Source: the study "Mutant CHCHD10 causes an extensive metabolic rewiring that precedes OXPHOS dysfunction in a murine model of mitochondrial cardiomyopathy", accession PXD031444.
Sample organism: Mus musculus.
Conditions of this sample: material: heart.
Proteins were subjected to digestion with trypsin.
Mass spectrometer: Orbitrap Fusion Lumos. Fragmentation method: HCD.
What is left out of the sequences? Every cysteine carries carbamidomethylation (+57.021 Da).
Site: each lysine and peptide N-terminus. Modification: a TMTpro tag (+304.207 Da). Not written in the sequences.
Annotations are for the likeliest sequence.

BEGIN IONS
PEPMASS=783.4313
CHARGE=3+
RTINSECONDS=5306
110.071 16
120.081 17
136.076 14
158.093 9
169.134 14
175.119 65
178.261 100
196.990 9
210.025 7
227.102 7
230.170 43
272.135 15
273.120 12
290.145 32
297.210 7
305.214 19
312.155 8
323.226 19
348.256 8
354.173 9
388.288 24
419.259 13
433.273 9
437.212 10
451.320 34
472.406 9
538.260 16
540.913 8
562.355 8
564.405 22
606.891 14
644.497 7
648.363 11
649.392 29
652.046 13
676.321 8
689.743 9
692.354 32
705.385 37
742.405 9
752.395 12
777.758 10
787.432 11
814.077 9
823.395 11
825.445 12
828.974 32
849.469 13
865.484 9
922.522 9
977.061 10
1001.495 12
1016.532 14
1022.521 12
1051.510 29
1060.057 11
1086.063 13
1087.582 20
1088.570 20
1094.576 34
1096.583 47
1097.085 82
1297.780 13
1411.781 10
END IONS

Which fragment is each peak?
y1 175.119, y2 290.145, y3 437.212, y4 538.260, y6 752.395, y7 865.484, y8 1297.780, y8^2 649.392, y11^2 828.974, b1 419.259, b4 692.354, b5 823.395, b7 1051.510, b8^2 742.405, b10^2 849.469, b14^2 1087.582, y1-17 158.093, y2-18 272.135, y2-17 273.120, p-17^3 777.758, imm(F) 120.081, intact tag 305.214

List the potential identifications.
{"NASDMIDKLTLTFN(+0.98)R": "high"}

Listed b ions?
b1, b4, b5, b7, b8, b10 and b14.

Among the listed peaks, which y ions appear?
y1, y2, y3, y4, y6, y7, y8 and y11.

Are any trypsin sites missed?
1 in total, after K8.

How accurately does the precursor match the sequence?
That is an error of +0.8 ppm, since the calculated m/z is 783.4307.